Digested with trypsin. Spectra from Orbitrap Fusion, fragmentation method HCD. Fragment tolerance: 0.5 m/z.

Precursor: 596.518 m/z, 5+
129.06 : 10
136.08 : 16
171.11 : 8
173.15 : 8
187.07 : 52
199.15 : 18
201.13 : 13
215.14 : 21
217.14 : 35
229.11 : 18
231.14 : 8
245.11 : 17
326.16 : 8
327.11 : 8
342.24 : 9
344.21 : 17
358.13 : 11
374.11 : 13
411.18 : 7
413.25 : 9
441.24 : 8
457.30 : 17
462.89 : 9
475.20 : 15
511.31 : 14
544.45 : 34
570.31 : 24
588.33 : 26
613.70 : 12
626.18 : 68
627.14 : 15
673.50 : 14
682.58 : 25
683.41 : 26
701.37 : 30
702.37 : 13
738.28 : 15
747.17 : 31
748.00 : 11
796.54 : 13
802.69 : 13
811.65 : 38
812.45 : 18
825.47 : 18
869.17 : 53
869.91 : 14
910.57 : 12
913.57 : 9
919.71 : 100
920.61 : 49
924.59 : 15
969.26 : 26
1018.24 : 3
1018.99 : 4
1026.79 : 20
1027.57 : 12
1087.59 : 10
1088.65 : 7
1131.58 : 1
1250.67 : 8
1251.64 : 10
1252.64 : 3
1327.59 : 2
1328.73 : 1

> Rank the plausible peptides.
MLLTEILLDVTDEEIYYVAKDAHRK
Estimated confidence: 0.99

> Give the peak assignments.
919.71 [y15^2+]; 626.18 [y5]; 869.17 [y14^2+]; 811.65 [y13^2+]; 217.14 [a2]; 544.45 [y9^2+]; 747.17 [y12^2+]; 701.37 [b6]; 683.41 [b6-H2O]; 588.33 [b5]; 969.26 [y16^2+]; 682.58 [y11^2+]; 570.31 [b5-H2O]; 1026.79 [y17^2+]; 825.47 [y7]; 245.11 [b2]; 136.08 [immonium Y]; 627.14 [y5 iso1]; 924.59 [y8]; 511.31 [y4]; 796.54 [b7-H2O]; 702.37 [b6 iso1]; 358.13 [b3]; 129.06 [y1-H2O]; 1251.64 [y21-H2O^2+]; 1087.59 [y9]; 462.89 [y8^2+]; 413.25 [y7^2+]; 441.24 [b4-H2O]; 1250.67 [y10]; 1088.65 [y9 iso1]; 1018.99 [b17-H2O^2+]; 1018.24 [y17-NH3^2+]

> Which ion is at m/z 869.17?
The annotation at m/z 869.17 is y14^2+, which stands for the last 14 residues (DEEIYYVAKDAHRK), charge 2+.

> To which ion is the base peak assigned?
Peak at m/z 919.71, assigned y15^2+: the last 15 residues (TDEEIYYVAKDAHRK), charge 2+.

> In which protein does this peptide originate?
Arginine/serine-rich protein PNISR (Pnisr, A2AJT4), residues 340 to 364.